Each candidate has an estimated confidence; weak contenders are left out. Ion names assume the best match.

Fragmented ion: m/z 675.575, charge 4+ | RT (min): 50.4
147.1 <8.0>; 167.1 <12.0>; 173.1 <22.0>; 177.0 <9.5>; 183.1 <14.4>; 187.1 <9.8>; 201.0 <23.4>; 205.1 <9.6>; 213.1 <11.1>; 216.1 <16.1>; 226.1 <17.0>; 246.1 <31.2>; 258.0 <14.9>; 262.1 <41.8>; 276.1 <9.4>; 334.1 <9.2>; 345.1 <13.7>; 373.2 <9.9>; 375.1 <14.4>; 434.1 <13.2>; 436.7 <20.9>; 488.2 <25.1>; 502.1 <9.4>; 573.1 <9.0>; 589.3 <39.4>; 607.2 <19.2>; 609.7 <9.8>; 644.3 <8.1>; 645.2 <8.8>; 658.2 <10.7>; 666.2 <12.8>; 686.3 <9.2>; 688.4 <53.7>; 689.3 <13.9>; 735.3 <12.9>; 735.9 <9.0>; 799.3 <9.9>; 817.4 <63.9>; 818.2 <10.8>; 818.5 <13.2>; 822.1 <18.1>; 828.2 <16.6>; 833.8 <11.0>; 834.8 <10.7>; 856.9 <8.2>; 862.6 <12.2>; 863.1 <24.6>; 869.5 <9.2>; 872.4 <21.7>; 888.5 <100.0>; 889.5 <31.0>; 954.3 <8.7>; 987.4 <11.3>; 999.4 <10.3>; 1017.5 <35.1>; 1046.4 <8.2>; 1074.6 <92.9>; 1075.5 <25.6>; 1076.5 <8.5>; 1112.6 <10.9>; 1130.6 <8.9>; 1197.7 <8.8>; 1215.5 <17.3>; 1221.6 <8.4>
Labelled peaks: 147.1 [y1]; 262.1 [y2]; 607.2 [y5]; 735.3 [y6]; 872.4 [y7]; 436.7 [y7++]; 987.4 [y8]; 1215.5 [y10]; 201.0 [b2]; 799.3 [b6]; 999.4 [b8]; 686.3 [b11++]; 856.9 [b14++]; 373.2 [y3-H2O]; 183.1 [b2-H2O]; 644.3 [b5-H2O]; 173.1 [a2]
Possible identities: {"LSQE(cam)FHSLEDKLDLDHKSEEDK": "25%", "LSQEFH(cam)SLEDKLDLDHKSEEDK": "25%", "(cam)-LSQEFHSLEDKLDLDHKSEEDK": "10%", "anything else": "40%"}
Measured neutral mass: 2698.271 Da

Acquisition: For digestion, trypsin was used. Fragmentation: HCD. The fragment scans are low resolution (about ±0.5 m/z).